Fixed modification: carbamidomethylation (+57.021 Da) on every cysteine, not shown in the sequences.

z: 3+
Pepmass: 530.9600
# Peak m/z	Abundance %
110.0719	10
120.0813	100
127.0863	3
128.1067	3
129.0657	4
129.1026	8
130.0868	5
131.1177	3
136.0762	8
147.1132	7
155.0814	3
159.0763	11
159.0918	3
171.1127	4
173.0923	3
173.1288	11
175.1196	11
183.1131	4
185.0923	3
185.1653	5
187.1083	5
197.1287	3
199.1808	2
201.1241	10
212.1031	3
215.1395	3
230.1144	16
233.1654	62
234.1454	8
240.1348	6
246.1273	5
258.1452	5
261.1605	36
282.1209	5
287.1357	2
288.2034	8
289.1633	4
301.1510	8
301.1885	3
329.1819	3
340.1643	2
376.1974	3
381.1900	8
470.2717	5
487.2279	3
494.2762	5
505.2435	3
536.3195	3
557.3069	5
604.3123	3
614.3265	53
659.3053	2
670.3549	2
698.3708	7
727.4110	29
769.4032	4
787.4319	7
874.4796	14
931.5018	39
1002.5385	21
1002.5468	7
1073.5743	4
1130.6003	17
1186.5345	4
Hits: {"FLVTGAAGFIGSHVSK": "high"}
Monoisotopic mass: 1589.8566 Da | Share of listed intensity explained: 80% | Bond coverage: 12 of 15 | Observed mass: 1589.858 Da
Explained peaks: {"147.1132": "y1", "234.1454": "y2", "470.2717": "y4", "557.3069": "y5", "614.3265": "y6", "727.4110": "y7", "874.4796": "y8", "931.5018": "y9", "1002.5385": "y10", "1073.5743": "y11", "1130.6003": "y12", "261.1605": "b2", "129.1026": "y1-H2O", "130.0868": "y1-NH3", "233.1654": "a2", "129.0657": "internal-GA", "159.0763": "internal-TG", "171.1127": "internal-IG", "173.1288": "internal-VT-CO", "183.1131": "internal-VT-H2O", "187.1083": "internal-VS", "201.1241": "internal-VT", "212.1031": "internal-TGA-H2O", "230.1144": "internal-TGA", "240.1348": "internal-VTG-H2O", "258.1452": "internal-VTG", "282.1209": "internal-GSH", "301.1510": "internal-TGAA", "329.1819": "internal-VTGA", "381.1900": "internal-GSHV", "110.0719": "Imm-H", "120.0813": "Imm-F"}

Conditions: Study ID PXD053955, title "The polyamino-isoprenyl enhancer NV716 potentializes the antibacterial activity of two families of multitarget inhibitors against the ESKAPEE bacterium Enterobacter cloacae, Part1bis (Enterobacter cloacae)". Sample origin: Enterobacter cloacae. Conditions of this sample: strain: ATCC 23355; material: cell lysate; extract: streptavidin enrichment of click-labelled proteins. Proteolytic enzyme: trypsin. Tandem mass spectra were obtained on Q Exactive Plus. Charge deconvolution was applied to those fragments whose charge was readable.